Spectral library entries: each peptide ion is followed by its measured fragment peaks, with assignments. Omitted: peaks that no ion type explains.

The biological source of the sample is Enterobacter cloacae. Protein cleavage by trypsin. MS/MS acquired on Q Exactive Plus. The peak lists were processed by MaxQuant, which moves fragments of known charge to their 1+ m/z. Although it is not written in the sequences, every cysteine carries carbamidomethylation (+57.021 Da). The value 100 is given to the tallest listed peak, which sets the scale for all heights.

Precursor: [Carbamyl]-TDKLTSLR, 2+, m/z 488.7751
74.061 14 imm T
84.082 17 imm K-NH3
86.097 14 imm L/I
117.067 4 a1
145.061 7 b1
175.120 16 y1
189.088 4 int(TS)
242.078 5 b2-H2O
244.130 13 int(DK)
345.178 6 b6^2+
357.212 4 int(DKL)
375.237 13 y3
458.265 24 int(DKLT)
476.285 87 y4
479.772 6 prec-H2O^2+
483.259 3 b4-H2O
484.241 3 b4-NH3
501.267 4 b4
571.353 3 y5-H2O
589.369 100 y5
700.440 8 y6-NH3
717.464 63 y6
832.491 30 y7
976.546 46 prec
Certainty: 90%